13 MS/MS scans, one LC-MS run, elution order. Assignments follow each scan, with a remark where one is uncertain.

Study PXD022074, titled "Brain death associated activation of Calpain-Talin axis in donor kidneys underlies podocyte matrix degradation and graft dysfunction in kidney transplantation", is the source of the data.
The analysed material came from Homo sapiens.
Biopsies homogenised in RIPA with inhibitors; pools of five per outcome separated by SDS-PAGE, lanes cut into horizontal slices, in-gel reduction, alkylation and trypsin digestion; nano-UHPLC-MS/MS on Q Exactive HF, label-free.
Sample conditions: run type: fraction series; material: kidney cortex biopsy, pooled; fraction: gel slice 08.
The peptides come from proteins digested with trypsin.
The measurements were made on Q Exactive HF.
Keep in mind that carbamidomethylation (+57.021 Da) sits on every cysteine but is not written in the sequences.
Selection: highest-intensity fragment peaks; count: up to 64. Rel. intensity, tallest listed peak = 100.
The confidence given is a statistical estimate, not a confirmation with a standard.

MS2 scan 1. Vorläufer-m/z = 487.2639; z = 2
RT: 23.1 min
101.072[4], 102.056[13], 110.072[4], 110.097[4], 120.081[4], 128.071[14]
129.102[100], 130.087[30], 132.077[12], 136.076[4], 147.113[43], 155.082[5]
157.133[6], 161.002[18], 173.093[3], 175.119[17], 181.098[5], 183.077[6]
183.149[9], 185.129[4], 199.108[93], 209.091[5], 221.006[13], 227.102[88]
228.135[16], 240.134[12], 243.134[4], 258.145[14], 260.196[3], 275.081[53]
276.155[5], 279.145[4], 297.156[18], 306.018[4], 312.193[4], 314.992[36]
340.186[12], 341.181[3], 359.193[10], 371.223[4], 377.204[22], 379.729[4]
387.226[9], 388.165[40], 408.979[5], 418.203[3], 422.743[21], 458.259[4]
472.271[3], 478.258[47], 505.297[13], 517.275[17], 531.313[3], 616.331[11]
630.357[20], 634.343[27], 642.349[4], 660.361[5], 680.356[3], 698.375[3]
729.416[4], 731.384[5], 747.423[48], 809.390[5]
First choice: [Delta:H(2)C(2)]-EALEKTEK
Certainty: uncertain, 60%
Runners-up: anything else (uncertain, 40%)
Observed mass: 972.513 Da
Explained peaks:
y1-H2O 129.102
a2 199.108
b2 227.102
y6 747.423
precursor-H2O^2 478.258
y1 147.113
y1-NH3 130.087
y5 634.343
y3 377.204
a1 128.071
y2-H2O 258.145
imm. E 102.056
y4 505.297
b3 340.186
y5-H2O 616.331
y3-H2O 359.193
int AL-CO 157.133
y2 276.155
b2-H2O 209.091
int AL 185.129
a3 312.193
int LE 243.134
y6-H2O 729.416
b6 698.375
b6-H2O 680.356
b6-NH3^2 341.181

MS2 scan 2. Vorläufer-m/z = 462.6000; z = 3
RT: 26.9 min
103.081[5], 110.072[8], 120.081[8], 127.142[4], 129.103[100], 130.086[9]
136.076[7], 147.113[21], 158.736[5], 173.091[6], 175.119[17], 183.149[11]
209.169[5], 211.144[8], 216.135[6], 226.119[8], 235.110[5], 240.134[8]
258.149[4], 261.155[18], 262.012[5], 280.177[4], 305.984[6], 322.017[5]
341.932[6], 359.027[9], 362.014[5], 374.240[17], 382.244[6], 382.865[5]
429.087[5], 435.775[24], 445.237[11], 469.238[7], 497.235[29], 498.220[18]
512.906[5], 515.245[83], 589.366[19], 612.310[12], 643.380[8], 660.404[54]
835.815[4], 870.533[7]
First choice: KEAADPLASKLNK with an M+1 precursor
Certainty: secure, 99%
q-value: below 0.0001
Observed mass: 1384.778 Da (M+1 peak)
Explained peaks:
y1-H2O 129.103
b5 515.245
y6 660.404
b5-H2O 497.235
y8^2 435.775
y1 147.113
y5 589.366
b5-NH3 498.220
y2 261.155
y3 374.240
int PL-CO 183.149
y1-NH3 130.086
b2-H2O 240.134
int PL 211.144
y6-NH3 643.380
y8 870.533
int SK 216.135
b2 258.149

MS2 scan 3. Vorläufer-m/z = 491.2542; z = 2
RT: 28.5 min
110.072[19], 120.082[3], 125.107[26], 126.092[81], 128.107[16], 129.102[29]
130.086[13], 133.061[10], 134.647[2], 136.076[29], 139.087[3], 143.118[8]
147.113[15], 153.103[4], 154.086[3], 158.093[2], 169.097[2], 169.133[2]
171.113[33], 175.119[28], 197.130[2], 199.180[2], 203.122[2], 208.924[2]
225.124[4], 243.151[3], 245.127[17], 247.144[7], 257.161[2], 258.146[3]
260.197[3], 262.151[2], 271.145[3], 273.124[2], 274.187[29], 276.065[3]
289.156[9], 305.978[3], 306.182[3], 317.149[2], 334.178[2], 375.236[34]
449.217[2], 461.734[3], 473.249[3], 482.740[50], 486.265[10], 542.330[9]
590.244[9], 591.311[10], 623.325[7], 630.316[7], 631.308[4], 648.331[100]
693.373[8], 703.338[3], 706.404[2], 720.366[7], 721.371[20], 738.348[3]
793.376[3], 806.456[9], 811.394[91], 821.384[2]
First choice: [Acetyl]-KYGTDLSR
Certainty: probable, 90%
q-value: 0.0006
Observed mass: 980.494 Da
Explained peaks:
y6 648.331
y7 811.394
precursor-NH3^2 482.740
y3 375.236
b1 171.113
imm. Y 136.076
y1 175.119
y2-NH3 245.127
y5 591.311
b5-NH3 590.244
a1 143.118
y6-H2O 630.316
y6-NH3 631.308
a2 306.182
b6-NH3 703.338
y1-NH3 158.093
b2-NH3 317.149
b2 334.178
y2 262.151

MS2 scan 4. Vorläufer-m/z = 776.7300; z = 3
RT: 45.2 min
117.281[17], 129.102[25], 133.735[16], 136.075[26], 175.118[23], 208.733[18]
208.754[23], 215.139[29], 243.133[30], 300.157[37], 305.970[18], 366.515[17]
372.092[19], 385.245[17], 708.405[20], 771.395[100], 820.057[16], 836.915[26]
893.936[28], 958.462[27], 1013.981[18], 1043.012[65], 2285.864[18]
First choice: IEGIQNMPNVRDHDASVYLR with an M+1 precursor
Certainty: probable, 90%
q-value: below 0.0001
Observed mass: 2327.168 Da (M+1 peak)
Explained peaks:
y13^2 771.395
y18^2 1043.012
b3 300.157
b2 243.133
a2 215.139
y15^2 893.936
imm. Y 136.075
y14^2 836.915
y1 175.118
y6 708.405

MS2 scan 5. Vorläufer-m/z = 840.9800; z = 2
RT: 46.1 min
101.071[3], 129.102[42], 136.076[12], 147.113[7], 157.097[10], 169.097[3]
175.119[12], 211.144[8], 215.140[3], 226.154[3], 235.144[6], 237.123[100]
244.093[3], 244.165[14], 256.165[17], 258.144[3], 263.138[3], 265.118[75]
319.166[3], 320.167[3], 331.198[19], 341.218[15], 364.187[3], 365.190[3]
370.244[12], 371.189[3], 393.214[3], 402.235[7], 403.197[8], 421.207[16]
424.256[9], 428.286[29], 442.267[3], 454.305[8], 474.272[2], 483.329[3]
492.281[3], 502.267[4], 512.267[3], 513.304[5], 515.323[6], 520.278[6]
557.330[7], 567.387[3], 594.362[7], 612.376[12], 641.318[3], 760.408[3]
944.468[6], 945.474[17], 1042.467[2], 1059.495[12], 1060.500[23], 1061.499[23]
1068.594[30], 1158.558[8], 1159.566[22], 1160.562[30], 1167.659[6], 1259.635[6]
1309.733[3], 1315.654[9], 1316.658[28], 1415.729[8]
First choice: ELKAAVPDTVVEPALK with an M+1 precursor
Certainty: probable, 90%
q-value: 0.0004
Observed mass: 1679.945 Da (M+1 peak)
Explained peaks:
y1-H2O 129.102
y10 1068.594
y4 428.286
b6 612.376
b4-H2O 424.256
b6-H2O 594.362
y5 557.330
y1 147.113
y11 1167.659
b5 513.304
y13 1309.733
b4 442.267
a2 215.140

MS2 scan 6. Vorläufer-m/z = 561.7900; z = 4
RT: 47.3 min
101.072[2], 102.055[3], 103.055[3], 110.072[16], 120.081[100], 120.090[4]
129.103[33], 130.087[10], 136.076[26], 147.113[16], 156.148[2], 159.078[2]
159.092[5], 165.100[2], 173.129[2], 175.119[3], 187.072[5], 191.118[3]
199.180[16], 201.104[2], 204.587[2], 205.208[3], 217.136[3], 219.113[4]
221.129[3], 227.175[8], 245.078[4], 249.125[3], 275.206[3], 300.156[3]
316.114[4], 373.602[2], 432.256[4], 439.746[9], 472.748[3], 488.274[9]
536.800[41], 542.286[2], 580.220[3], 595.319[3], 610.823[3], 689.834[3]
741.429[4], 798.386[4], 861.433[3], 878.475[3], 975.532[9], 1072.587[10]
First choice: LLADEYTFAFPPHHDTIKK with an M+1 precursor
Certainty: probable, 90%
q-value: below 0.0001
Observed mass: 2243.131 Da (M+1 peak)
Explained peaks:
imm. F 120.081
y9^2 536.800
y1-H2O 129.103
imm. Y 136.076
imm. H 110.072
y1 147.113
a2 199.180
y9 1072.587
y1-NH3 130.087
y8 975.532
y7^2 439.746
y8^2 488.274
b2 227.175
int AD 187.072
int FA 219.113
int DE 245.078
y6 741.429
int ADE 316.114
y2 275.206
int LAD 300.156
y7 878.475
int FA-CO 191.118
int TF-CO 221.129
int TF 249.125
imm. E 102.055
b5 542.286
int AD-CO 159.078

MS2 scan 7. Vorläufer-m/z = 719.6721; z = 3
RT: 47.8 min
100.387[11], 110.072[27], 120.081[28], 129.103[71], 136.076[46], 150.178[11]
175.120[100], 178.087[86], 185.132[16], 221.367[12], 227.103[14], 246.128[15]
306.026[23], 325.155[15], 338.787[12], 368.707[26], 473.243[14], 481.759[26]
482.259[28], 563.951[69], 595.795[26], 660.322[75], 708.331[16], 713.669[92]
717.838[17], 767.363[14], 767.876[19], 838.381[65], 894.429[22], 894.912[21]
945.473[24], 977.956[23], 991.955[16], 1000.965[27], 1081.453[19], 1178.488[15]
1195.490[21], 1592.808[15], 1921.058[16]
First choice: [Acetyl]-YFDRVDENNPEYLRER
Certainty: uncertain, 55%
Runners-up: anything else (uncertain, 45%)
Observed mass: 2155.994 Da
Explained peaks:
y1 175.120
precursor-H2O^3 713.669
a1 178.087
y10^2 660.322
y13^3 563.951
b6 838.381
imm. Y 136.076
imm. F 120.081
y7^2+i 482.259
y9^2 595.795
y7^2 481.759
y5^2 368.707
y7-NH3 945.473
y14-NH3^2 894.429
b9 1195.490
b8 1081.453
y11^2 717.838
b15^2 991.955
a2 325.155
b9-NH3 1178.488
int PE 227.103
y7-NH3^2 473.243
y12^2 767.363

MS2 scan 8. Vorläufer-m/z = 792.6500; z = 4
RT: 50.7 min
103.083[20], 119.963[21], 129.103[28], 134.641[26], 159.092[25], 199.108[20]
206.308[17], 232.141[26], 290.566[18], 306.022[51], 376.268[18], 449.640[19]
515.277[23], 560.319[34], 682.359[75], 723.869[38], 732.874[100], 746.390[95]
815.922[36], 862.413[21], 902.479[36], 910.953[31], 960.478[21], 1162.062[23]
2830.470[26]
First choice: RVAGVETQHGSIQTPCVVNCAGVWASAVGR with an M+1 precursor
Certainty: favoured, 75%
Runners-up: RVAGVETQHGSIQTPCVVN[Deamidated]CAGVWASAVGR (outside chance, 15%)
A deamidated peptide is hard to tell from a heavier isotope of the unmodified one.
Observed mass: 3166.571 Da (M+1 peak)
Explained peaks (first sequence):
b14^2 732.874
y7 746.390
b13^2 682.359
b14-H2O^2 723.869
y9 902.479
y6 560.319
b17^2 910.953
y2 232.141
imm. W 159.092
b18^2 960.478
int TP 199.108

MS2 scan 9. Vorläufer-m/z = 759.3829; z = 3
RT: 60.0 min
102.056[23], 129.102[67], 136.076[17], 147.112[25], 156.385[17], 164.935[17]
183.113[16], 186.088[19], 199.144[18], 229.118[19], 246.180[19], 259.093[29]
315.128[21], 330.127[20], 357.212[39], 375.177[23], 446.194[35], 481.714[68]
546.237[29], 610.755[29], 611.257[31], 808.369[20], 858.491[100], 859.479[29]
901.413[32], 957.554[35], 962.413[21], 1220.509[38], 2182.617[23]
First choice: N[Deamidated]GEKM[Oxidation]SINAEEVVVGDLVEVK
Certainty: favoured, 75%
Runners-up: NGEKM[Oxidation]SIN[Deamidated]AEEVVVGDLVEVK (outside chance, 10%); anything else (outside chance, 15%)
The doubt is over which residue is modified.
Observed mass: 2275.127 Da
Explained peaks (first sequence):
y8 858.491
b9^2 481.714
y1-H2O 129.102
y3-H2O 357.212
b11 1220.509
b8^2 446.194
y9 957.554
b11^2+i 611.257
b11^2 610.755
b10^2 546.237
int EE 259.093
y1 147.112
imm. E 102.056
b9 962.413
int NAE 315.128
int AEE 330.127
y2 246.180
int EV 229.118
int NA 186.088
int VV 199.144

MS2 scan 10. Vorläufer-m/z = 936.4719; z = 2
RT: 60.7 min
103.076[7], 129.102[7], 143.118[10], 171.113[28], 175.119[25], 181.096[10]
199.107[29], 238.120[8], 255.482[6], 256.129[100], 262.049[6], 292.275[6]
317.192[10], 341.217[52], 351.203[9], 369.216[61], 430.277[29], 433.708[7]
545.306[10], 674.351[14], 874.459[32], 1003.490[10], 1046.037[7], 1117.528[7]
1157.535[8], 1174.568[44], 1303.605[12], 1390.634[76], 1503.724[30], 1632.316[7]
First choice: [Acetyl]-GVGIISEGNETVEDIAAR
Certainty: probable, 85%
Runners-up: anything else (outside chance, 15%)
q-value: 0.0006
Observed mass: 1870.929 Da
Explained peaks:
b3 256.129
y13 1390.634
b4 369.216
a4 341.217
y11 1174.568
y8 874.459
y14 1503.724
b2 199.107
y4 430.277
a2 171.113
y1 175.119
y6 674.351
y12 1303.605
y3 317.192
y5 545.306
y9 1003.490
b2-H2O 181.096
b4-H2O 351.203
b3-H2O 238.120
y11-NH3 1157.535
y10 1117.528

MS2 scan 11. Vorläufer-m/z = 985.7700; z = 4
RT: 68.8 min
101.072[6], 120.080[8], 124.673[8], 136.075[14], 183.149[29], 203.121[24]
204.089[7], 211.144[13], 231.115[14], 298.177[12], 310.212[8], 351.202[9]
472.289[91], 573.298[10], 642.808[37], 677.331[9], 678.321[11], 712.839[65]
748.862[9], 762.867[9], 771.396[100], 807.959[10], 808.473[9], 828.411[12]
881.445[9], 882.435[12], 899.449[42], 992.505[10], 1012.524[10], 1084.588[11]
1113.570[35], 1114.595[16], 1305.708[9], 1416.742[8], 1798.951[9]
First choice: VMPPPKLDQESYEASVPISAPAGSFLLTIQPSDPISR with an M+2 precursor
Certainty: uncertain, 60%
Runners-up: anything else (uncertain, 40%)
Observed mass: 3939.051 Da (M+2 peak)
Explained peaks:
y7 771.396
y4 472.289
y8 899.449
y10 1113.570
a2 203.121
imm. Y 136.075
b2 231.115
y8-NH3 882.435
y9 1012.524
int PAGSFL 573.298
y8-H2O 881.445
y17 1798.951
b13-H2O^2 748.862
int VPI 310.212
imm. F 120.080

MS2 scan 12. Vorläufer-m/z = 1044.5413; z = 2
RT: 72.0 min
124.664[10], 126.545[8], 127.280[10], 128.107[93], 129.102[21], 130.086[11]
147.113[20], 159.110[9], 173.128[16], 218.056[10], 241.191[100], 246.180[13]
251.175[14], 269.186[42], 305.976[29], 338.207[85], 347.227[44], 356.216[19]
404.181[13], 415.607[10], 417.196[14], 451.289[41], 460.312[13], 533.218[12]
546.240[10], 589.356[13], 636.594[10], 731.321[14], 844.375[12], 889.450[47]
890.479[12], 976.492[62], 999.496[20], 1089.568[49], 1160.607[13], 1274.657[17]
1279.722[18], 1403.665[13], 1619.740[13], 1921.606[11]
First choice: [Acetyl]-LISLTDENALSGNEELTVK
Certainty: probable, 85%
Runners-up: anything else (outside chance, 15%)
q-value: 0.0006
Observed mass: 2087.068 Da
Explained peaks:
a2 241.191
a1 128.107
b3-H2O 338.207
y9 976.492
y10 1089.568
y8 889.450
y3 347.227
b2 269.186
b4-H2O 451.289
y1-H2O 129.102
y1 147.113
b9 999.496
b3 356.216
y12 1274.657
b2-H2O 251.175
int SLTD 417.196
y11 1160.607
y2 246.180
y4 460.312
y5 589.356
y1-NH3 130.086

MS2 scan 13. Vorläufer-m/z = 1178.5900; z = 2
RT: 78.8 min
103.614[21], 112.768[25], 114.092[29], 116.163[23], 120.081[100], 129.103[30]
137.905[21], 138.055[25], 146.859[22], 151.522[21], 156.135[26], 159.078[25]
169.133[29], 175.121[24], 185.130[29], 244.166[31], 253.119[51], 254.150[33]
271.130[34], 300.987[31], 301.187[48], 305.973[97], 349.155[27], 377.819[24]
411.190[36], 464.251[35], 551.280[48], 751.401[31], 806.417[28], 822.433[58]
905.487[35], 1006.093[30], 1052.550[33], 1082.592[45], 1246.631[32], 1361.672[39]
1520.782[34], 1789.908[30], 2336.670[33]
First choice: IASFFSNNLDYFIASLSYGPK with an M+2 precursor
Certainty: favoured, 65%
Runners-up: IASFFSNN[Deamidated]LDYFIASLSYGPK with an M+1 precursor (outside chance, 10%); IASFFSN[Deamidated]NLDYFIASLSYGPK with an M+1 precursor (outside chance, 10%)
A deamidated peptide is hard to tell from a heavier isotope of the unmodified one.
Observed mass: 2355.165 Da (M+2 peak)
Explained peaks (first sequence):
imm. F 120.081
y8 822.433
y3 301.187
y5 551.280
y10 1082.592
y4 464.251
b3-H2O 254.150
y7 751.401
y2 244.166
y1-H2O 129.103
b2 185.130